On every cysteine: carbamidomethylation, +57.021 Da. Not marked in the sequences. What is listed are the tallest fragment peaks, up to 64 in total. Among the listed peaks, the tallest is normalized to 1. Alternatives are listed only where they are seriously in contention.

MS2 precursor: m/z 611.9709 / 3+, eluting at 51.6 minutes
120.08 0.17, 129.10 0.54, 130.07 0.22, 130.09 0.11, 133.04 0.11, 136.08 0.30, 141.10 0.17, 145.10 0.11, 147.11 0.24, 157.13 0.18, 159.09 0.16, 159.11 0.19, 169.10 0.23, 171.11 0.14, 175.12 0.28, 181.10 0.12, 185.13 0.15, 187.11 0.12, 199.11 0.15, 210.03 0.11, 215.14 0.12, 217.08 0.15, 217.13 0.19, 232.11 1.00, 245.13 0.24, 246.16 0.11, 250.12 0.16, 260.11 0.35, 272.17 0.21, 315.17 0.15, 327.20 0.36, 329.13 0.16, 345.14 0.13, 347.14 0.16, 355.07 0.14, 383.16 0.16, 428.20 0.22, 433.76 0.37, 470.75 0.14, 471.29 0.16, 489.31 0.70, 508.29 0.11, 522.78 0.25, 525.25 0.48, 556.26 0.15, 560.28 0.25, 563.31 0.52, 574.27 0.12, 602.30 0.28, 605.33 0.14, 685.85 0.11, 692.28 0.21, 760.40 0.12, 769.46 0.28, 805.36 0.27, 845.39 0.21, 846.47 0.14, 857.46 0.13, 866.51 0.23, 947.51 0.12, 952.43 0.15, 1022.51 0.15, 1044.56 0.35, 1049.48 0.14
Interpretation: CVSVQTDPTDEIP(ox)TKK - low, 60%
Measured neutral mass: 1832.891 Da
Fragment ions: y1-H2O 129.10; y1-NH3 130.09; a1 133.04; y1 147.11; a2 232.11; b2 260.11; internal SVQ 315.17; b3-H2O 329.13; internal QTD 345.14; b3 347.14; b4-H2O 428.20; y4-H2O 471.29; y4 489.31; y9++ 522.78; b5-H2O 556.26; b5 574.27; y12-H2O++ 685.85; y7 846.47; y8 947.51; y9 1044.56

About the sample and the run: The material is from Homo sapiens. Enzyme used for proteolysis: trypsin. The mass spectrometer used was Q Exactive, with HCD as the fragmentation method.